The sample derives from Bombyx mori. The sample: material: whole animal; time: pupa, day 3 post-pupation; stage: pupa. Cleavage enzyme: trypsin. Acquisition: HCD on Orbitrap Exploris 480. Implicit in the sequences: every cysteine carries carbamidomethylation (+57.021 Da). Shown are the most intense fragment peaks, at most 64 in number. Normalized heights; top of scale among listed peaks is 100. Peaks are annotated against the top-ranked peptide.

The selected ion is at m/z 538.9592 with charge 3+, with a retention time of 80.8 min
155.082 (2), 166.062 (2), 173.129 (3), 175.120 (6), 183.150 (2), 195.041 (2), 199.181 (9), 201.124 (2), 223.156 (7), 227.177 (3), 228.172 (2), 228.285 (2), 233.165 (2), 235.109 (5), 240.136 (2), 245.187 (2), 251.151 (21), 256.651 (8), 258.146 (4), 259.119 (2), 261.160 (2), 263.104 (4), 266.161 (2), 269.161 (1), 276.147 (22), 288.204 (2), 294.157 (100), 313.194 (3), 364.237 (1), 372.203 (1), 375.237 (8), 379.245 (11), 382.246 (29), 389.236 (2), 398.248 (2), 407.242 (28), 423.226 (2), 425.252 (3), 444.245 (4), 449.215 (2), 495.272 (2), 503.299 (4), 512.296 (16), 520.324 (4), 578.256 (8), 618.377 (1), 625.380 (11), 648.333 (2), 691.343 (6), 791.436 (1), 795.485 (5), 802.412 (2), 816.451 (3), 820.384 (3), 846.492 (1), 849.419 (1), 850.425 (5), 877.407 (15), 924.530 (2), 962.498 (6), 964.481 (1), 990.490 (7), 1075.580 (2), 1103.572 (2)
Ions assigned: 175.120 y1 +R; 288.204 y2 +I; 375.237 y3 +S; 512.296 y4 +H; 256.651 y4 2+; 625.380 y5 +I; 313.194 y5 2+; 795.485 y7 +GI; 398.248 y7 2+; 924.530 y8 +E; 449.215 b3 +RYE; 578.256 b4 +E; 691.343 b5 +L; 820.384 b6 +E; 877.407 b7 +G; 990.490 b8 +I; 1103.572 b9 +I; 495.272 y4-NH3; 962.498 a8; 1075.580 a9; 364.237 int IIH
Matches:
1. RYEELEGIIHSIR, probability 99%
Mods: none | Chemical formula: C71H115N21O22 | Monoisotopic mass: 1613.8526 Da | Matched intensity: 28% | Cleavages seen: 10 of 12 | Order not shown by the fragments: R1-E3